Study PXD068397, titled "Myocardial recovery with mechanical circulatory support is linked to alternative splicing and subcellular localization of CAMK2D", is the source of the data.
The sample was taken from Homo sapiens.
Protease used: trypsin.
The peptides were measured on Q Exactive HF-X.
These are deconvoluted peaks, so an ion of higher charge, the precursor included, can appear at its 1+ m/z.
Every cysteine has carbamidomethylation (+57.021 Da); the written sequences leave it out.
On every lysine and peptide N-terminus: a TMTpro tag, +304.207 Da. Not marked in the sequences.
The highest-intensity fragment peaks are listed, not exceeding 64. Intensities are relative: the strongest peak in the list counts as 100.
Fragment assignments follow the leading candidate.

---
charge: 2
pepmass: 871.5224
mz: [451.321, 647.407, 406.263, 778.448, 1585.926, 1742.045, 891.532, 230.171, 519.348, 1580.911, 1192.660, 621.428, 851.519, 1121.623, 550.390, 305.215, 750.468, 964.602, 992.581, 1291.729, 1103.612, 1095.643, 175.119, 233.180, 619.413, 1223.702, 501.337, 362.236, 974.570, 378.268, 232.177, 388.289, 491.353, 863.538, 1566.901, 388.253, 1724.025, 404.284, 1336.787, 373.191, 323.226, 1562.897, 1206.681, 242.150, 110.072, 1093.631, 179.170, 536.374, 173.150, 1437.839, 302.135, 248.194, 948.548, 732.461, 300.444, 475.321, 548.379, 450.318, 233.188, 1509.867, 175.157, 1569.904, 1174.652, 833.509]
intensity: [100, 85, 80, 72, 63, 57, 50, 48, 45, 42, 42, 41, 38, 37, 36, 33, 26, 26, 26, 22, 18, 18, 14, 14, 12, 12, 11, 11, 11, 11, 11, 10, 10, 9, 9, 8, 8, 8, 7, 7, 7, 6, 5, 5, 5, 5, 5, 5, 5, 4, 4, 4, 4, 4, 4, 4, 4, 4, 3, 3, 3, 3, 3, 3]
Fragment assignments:
y1: 451.321
y2: 550.390
y3: 621.428
y4: 750.468
y5: 851.519
y6: 964.602
y7: 1095.643
y8: 1223.702
y9: 1336.787
b1: 406.263
b2: 519.348
b3: 647.407
b4: 778.448
b5: 891.532
b6: 992.581
b7: 1121.623
b8: 1192.660
b9: 1291.729
y4-18: 732.461
y5-18: 833.509
y8-17: 1206.681
b2-18: 501.337
b6-18: 974.570
b7-18: 1103.612
b8-18: 1174.652
a1: 378.268
a2: 491.353
a3: 619.413
a5: 863.538
a7: 1093.631
parent: 1742.045
internal-IQ: 242.150
internal-TEA: 302.135
internal-IQM: 373.191
intact tag: 305.215
Likeliest peptide: TIQMLTEAVK, 0.99
Mods: only the fixed ones
Elemental formula: C65[13C]14H138N14[15N]4O22S
Intensity explained: 75%
Cleavages seen: 9 of 9
Protein's organism: Homo sapiens
Measured neutral mass: 1741.030 Da